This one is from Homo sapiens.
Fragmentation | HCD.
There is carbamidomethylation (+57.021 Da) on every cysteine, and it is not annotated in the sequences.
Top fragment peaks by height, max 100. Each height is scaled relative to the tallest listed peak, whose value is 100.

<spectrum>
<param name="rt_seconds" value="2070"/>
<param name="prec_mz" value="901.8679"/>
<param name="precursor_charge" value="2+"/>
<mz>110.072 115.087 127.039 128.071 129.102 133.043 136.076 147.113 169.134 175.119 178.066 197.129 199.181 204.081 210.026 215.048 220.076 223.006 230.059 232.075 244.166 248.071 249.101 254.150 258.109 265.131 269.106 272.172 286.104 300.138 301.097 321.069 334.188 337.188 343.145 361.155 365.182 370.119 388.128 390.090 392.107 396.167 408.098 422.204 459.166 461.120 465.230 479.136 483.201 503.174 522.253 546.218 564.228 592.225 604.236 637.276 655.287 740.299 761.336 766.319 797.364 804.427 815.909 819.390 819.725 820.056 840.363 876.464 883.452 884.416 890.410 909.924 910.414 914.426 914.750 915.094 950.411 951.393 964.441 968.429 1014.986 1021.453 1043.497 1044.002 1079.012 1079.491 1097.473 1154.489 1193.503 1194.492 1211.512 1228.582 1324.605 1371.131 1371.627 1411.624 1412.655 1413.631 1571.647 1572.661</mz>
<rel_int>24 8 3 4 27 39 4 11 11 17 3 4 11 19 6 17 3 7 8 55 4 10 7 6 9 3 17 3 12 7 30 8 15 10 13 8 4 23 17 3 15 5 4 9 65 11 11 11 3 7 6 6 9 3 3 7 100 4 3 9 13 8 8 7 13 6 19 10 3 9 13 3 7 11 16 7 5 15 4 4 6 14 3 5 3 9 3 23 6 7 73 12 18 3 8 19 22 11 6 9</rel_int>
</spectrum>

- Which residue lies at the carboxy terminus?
  Aspartate, written D.

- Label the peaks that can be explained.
  y4 at 459.166; y6 at 655.287; y8 at 840.363; y9 at 968.429; y10 at 1097.473; y11 at 1154.489; y12 at 1211.512; y13 at 1324.605; y14 at 1411.624; y15 at 1571.647; b2 at 232.075; b3 at 392.107; b4 at 479.136; b5 at 592.225; y6-H2O at 637.276; y7-NH3 at 766.319; y9-H2O at 950.411; y9-NH3 at 951.393; y12-H2O at 1193.503; y12-NH3 at 1194.492; b4-H2O at 461.120; a2 at 204.081; a5 at 564.228; PV-CO internal at 169.134; PV internal at 197.129; CS-CO internal at 220.076; CS-H2O internal at 230.059; CS internal at 248.071; EQ internal at 258.109; HM internal at 269.106; CC internal at 321.069; PVH internal at 334.188; CSL-H2O internal at 343.145; CSL internal at 361.155; CCS-H2O internal at 390.090; CCS internal at 408.098; PVHM internal at 465.230; PVHMG internal at 522.253; immonium H at 110.072; immonium C(cam) at 133.043; y15 isotope at 1572.661

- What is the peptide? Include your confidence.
  ACCSLGGEQGQPVHMGD, probability 0.99